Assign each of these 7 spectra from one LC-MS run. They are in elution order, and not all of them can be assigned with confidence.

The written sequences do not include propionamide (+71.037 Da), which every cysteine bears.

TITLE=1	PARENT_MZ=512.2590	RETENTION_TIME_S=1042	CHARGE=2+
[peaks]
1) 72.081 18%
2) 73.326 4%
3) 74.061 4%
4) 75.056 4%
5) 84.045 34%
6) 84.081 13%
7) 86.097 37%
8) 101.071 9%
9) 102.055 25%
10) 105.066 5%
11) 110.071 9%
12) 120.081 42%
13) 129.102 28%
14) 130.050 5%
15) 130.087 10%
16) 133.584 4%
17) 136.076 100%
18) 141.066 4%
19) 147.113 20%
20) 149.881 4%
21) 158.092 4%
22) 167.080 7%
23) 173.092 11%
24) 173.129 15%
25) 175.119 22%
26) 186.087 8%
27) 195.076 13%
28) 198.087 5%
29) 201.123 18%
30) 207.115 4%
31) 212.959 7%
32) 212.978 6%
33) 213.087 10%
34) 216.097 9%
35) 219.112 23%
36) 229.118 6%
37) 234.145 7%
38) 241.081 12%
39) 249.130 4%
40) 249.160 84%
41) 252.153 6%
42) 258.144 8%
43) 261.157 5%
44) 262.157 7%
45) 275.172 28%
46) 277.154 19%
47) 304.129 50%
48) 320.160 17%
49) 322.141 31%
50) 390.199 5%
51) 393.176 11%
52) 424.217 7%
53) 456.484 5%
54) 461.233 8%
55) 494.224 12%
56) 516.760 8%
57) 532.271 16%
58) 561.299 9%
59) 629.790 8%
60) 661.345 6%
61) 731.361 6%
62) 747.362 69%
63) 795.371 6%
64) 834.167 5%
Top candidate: no peptide assigned
Neutral mass: 1022.503 Da

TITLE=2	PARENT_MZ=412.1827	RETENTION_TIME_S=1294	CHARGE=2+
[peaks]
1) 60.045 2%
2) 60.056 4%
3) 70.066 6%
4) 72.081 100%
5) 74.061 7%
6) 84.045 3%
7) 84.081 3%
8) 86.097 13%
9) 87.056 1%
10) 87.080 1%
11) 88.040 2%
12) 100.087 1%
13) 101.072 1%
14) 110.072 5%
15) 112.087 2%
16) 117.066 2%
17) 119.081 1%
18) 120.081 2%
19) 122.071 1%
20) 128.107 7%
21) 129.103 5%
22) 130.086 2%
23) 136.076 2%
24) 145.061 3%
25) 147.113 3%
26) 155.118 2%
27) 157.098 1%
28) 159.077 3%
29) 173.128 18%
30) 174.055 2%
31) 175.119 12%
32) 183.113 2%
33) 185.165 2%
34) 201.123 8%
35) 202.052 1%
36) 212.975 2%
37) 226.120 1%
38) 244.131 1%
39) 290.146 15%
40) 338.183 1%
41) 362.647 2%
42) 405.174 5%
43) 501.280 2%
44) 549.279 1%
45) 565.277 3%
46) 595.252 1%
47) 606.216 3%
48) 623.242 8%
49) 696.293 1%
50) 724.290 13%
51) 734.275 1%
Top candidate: no peptide assigned
Neutral mass: 822.351 Da

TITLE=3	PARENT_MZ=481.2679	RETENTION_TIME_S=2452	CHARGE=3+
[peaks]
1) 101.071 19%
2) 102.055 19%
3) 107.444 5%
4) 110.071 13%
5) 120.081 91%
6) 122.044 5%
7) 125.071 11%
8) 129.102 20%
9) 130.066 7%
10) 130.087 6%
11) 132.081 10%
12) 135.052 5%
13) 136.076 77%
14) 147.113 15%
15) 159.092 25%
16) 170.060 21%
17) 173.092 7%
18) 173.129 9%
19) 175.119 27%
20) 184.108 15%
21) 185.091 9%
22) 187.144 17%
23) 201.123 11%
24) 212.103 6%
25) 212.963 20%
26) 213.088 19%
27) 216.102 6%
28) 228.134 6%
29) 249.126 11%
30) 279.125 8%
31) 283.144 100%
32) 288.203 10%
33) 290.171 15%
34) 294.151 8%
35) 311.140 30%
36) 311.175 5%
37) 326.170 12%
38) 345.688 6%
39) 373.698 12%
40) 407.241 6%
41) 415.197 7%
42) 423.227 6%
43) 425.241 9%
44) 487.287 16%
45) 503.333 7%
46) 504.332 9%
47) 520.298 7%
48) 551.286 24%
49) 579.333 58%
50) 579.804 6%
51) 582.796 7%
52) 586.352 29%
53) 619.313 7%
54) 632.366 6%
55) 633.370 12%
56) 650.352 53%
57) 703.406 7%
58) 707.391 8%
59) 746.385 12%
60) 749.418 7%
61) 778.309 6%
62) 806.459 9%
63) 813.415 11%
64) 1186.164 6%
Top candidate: NPPDIVVQPGHIR - 85% / something unlisted - 15%
Species: Bos taurus
Neutral mass: 1440.782 Da
Ion assignments: 101.071 [imm(Q)] | 110.071 [imm(H)] | 175.119 [y1] | 184.108 [a2] | 212.103 [b2] | 288.203 [y2] | 290.171 [y5^2+] | 345.688 [y6-17^2+] | 579.333 [y5] | 619.313 [b6-17] | 707.391 [y6] | 806.459 [y7]

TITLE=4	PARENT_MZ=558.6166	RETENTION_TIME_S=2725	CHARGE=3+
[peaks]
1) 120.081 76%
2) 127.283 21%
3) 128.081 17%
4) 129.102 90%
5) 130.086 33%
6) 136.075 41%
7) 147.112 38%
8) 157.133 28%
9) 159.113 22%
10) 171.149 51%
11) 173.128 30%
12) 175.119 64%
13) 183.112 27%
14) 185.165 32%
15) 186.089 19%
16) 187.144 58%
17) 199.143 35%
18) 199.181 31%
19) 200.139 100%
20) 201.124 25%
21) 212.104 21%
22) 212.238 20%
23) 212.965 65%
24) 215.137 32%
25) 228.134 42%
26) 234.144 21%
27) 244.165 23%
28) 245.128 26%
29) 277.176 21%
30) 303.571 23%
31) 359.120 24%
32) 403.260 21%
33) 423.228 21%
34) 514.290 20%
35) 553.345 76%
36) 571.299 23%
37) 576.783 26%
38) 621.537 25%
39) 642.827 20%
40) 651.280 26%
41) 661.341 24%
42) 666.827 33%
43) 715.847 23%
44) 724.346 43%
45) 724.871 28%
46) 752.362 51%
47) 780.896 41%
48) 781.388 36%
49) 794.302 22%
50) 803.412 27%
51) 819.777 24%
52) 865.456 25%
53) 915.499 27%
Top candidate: not identified
Neutral mass: 1672.828 Da

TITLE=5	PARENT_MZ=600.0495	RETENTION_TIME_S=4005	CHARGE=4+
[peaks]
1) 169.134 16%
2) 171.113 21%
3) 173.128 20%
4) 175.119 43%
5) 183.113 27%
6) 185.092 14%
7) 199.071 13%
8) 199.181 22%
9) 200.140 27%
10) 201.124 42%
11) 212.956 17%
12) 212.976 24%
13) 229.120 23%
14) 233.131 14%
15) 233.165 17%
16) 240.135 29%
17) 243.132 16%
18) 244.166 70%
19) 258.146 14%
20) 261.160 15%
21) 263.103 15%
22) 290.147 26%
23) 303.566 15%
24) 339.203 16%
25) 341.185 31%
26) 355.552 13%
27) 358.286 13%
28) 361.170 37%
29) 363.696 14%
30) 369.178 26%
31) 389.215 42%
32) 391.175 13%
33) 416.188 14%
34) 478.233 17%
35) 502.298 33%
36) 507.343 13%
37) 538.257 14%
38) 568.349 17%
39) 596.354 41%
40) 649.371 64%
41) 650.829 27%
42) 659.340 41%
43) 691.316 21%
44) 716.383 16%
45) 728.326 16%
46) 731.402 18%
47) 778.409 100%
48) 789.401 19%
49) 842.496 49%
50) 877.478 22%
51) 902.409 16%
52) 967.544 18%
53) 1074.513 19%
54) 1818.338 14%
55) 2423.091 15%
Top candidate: no peptide assigned
Neutral mass: 2396.169 Da

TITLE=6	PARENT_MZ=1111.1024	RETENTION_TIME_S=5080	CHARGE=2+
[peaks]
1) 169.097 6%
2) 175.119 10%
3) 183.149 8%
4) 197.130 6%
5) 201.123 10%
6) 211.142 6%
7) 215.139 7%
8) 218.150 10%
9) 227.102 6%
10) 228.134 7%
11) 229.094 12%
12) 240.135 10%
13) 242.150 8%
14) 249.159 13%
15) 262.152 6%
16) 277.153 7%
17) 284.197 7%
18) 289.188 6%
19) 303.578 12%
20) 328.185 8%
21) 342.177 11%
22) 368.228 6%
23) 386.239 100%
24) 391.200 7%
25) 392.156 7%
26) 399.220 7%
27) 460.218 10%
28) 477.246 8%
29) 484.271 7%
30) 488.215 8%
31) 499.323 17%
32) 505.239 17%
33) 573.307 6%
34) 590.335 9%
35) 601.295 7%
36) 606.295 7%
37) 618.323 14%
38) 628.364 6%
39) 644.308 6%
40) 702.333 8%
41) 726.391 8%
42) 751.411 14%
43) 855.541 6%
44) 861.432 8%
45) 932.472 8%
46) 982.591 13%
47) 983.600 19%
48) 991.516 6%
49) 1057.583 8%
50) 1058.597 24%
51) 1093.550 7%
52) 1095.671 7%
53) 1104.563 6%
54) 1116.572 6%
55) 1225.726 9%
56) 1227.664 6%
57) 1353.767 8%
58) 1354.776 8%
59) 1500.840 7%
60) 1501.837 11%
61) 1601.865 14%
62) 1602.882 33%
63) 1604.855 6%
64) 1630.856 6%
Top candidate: unknown
Neutral mass: 2220.190 Da
Part of the spectrum fits: LYNNITFEELGALLEIPAAK (2+, m/z 1110.10): 218.150 [y2] | 277.153 [b2] | 289.188 [y3] | 386.239 [y4] | 391.200 [b3] | 499.323 [y5] | 505.239 [b4] | 618.323 [b5] | 628.364 [y6] | 982.591 [y10] | 1095.671 [y11] | 1353.767 [y13] | 1500.840 [y14]

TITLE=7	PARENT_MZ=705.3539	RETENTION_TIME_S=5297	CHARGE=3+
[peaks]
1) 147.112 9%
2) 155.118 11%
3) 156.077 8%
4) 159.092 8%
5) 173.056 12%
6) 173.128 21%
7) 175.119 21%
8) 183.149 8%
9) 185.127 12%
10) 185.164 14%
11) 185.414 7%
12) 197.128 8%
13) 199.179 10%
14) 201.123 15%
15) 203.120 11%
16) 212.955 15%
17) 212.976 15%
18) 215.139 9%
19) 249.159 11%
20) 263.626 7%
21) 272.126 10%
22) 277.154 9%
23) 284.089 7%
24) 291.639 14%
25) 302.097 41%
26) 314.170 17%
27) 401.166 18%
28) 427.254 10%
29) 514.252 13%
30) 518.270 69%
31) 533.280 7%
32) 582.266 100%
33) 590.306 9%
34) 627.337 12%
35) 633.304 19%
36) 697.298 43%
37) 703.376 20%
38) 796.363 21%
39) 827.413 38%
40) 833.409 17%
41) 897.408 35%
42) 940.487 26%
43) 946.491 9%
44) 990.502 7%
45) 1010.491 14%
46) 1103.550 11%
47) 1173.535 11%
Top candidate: unidentified
Neutral mass: 2113.040 Da

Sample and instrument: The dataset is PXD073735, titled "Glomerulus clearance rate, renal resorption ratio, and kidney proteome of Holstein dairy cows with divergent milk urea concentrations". This sample is of Bos taurus origin. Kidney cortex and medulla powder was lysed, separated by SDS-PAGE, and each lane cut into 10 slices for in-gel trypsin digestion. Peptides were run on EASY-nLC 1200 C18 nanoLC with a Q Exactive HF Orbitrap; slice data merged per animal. Sample details: strain: German Holstein; material: kidney cortex and medulla; medium: total mixed ration, 15% crude protein. The digesting enzyme was trypsin. For these measurements the instrument was Q Exactive HF.